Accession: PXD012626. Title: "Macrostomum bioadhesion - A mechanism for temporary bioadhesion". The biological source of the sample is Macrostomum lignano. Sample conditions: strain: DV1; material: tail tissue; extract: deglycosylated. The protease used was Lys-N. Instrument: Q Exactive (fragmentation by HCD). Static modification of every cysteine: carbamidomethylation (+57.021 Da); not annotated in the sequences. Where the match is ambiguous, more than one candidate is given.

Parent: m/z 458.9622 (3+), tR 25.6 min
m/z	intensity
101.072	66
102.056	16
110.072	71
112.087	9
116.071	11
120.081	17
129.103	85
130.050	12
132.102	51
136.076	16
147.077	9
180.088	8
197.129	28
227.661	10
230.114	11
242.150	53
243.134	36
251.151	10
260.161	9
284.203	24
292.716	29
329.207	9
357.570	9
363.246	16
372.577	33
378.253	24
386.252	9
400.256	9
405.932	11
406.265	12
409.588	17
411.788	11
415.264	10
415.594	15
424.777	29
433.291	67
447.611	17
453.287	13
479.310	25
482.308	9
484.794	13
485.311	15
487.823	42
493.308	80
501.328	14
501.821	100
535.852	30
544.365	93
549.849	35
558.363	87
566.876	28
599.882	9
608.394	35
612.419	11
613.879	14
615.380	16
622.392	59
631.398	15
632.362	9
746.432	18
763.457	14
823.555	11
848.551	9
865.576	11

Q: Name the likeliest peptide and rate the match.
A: KTRIIPRHLQL, very high

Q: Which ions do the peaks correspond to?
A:
ion	m/z
imm Q	101.072
imm H	110.072
imm R-NH3	112.087
y1	132.102
y2-H2O	242.150
y2-NH3	243.134
int HL	251.151
y2	260.161
b3	386.252
b7-NH3²⁺	424.777
b7²⁺	433.291
precursor-NH3³⁺	453.287
b4-NH3	482.308
b8-NH3²⁺	493.308
b8²⁺	501.821
b9-NH3²⁺	549.849
b9²⁺	558.363
b5	612.419
b10-NH3²⁺	613.879
y10-NH3²⁺	615.380
b10²⁺	622.392
int PRHLQ	632.362
y6-NH3	746.432
y6	763.457
b7-NH3	848.551
b7	865.576

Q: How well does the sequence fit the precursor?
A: The m/z should be 458.9613 in theory, so the error is +2.1 ppm.

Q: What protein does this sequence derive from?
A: Histone H2A (BOX15_Mlig008896g1, A0A267E4M0), residues 128 to 138 (not unique: other genes encoding it, 8).